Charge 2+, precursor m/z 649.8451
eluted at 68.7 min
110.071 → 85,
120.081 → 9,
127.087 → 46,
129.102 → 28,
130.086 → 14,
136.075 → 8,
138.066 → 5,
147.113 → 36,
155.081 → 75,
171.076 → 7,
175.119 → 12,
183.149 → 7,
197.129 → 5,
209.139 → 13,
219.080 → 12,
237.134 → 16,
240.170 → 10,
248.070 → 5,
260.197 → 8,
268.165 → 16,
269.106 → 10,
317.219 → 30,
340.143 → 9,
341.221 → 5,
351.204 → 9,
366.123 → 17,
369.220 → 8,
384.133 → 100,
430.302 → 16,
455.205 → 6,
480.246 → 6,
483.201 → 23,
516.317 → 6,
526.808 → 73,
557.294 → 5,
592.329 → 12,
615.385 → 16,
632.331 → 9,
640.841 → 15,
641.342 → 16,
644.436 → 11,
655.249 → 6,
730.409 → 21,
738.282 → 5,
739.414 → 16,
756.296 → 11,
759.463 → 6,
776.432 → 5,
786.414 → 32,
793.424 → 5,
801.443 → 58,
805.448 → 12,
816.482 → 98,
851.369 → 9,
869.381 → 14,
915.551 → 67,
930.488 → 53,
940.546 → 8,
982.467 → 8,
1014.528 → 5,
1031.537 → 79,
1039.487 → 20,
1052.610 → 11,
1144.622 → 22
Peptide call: DMHVGDTIIGIK (99%)
Mods: none; Formula: C56H95N15O18S; Share of listed intensity explained: 57%; Bonds covered: 11 of 11; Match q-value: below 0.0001; Order taken from the database: none
Peak assignments: b3 (384.133), y8 (816.482), imm(H) (110.071), y10 2+ (526.808), y9 (915.551), y1 (147.113), y3 (317.219), y1-H2O (129.102), b4 (483.201), b10 (1039.487), b3-H2O (366.123), y4 (430.302), int HV (237.134), precursor-H2O 2+ isotope (641.342), precursor-H2O 2+ (640.841), y1-NH3 (130.086), b8 (869.381), int HV-CO (209.139), a2 (219.080), y11 2+ (592.329), y6 (644.436), b7 (756.296), y10 (1052.610), int MH (269.106), b8-H2O (851.369), y2 (260.197), b9 (982.467), b6 (655.249), y7 (759.463), a4 (455.205), b7-H2O (738.282)
Apparently also in the isolation window: GPLTEADVEIVR, 2+, precursor 649.85. Ions: b2 (155.081), y1 (175.119), b3 (268.165), y4 (516.317), y5 (615.385), y6 (730.409), y7 (801.443), y8 (930.488), y9 (1031.537), y10 (1144.622)

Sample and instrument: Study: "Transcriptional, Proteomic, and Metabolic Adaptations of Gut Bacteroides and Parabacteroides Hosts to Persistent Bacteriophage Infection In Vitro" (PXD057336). Enzyme used for proteolysis: trypsin. Fragment spectra were generated by HCD and measured on Orbitrap Exploris 480.